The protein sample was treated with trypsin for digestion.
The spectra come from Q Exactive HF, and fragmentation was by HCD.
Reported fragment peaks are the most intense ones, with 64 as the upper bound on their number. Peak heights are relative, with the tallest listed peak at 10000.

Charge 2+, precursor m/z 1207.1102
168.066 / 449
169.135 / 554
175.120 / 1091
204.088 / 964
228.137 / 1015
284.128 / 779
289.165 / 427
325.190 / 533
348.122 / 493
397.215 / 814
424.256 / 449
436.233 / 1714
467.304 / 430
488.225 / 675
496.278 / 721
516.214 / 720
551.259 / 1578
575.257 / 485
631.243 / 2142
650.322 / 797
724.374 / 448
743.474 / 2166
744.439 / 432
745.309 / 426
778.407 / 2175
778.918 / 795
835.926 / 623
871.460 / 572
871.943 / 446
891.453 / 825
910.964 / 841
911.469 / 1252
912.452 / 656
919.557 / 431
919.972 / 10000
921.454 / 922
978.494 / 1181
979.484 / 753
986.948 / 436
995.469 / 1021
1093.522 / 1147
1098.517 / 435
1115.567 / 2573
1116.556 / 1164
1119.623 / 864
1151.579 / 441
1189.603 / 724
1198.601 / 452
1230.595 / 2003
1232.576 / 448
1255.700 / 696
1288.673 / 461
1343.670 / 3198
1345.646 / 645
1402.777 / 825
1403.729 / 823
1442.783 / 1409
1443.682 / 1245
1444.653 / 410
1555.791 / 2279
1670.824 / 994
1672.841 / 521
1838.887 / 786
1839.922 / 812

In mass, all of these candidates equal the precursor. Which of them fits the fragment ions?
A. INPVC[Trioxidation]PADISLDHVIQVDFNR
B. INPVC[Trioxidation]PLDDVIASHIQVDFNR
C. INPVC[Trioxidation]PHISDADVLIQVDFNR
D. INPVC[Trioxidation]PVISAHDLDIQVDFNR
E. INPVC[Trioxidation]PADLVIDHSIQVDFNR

E fits best. The b and y ions that match come to 17 for A, 15 for B, 14 for C, 14 for D and 21 for E.

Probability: 90%
Fragment annotation: 175.120 y1 | 228.137 b2 | 289.165 y2 | 325.190 b3 | 348.122 int(PVC[Trioxidation]) | 424.256 b4 | 436.233 y3 | 496.278 int(PADLV) | 516.214 int(PVC[Trioxidation]PA) | 551.259 y4 | 575.257 b5 | 631.243 int(PVC[Trioxidation]PAD) | 650.322 y5 | 778.407 y13^2+ | 835.926 y14^2+ | 871.460 y15^2+ | 891.453 y7 | 910.964 y16-18^2+ | 911.469 y16-17^2+ | 919.972 y16^2+ | 978.494 y8 | 986.948 y17-17^2+ | 995.469 y17^2+ | 1093.522 y19^2+ | 1098.517 y9-17 | 1115.567 y9 | 1198.601 precursor-17^2+ | 1230.595 y10 | 1343.670 y11 | 1670.824 y14